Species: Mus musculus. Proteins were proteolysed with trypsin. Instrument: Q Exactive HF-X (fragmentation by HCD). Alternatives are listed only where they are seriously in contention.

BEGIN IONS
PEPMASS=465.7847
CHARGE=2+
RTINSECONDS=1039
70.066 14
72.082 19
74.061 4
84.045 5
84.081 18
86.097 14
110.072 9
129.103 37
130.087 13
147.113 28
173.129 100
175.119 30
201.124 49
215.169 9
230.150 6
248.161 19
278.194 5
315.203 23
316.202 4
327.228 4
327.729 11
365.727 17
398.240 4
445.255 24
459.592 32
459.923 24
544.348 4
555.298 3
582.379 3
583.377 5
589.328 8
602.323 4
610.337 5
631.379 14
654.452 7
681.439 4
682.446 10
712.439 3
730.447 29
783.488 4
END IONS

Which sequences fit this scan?
TVVSKTPAK
Chance of being right: 0.99

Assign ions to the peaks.
70.07: imm(P), 72.08: imm(V), 74.06: a1, 84.08: imm(K-NH3), 129.10: y1-H2O, 130.09: y1-NH3, 147.11: y1, 173.13: a2, 201.12: b2, 230.15: internal KT, 315.20: y3, 365.73: y7(2+), 398.24: y4-H2O, 544.35: y5, 631.38: y6, 712.44: y7-H2O, 730.45: y7

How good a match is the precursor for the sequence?
The calculated m/z equals 465.7846; accordingly, the error equals +0.3 ppm.

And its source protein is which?
Nucleolar and coiled-body phosphoprotein 1 (Nolc1, E9Q5C9), residues 352 to 360; number of other genes with the same peptide: 1.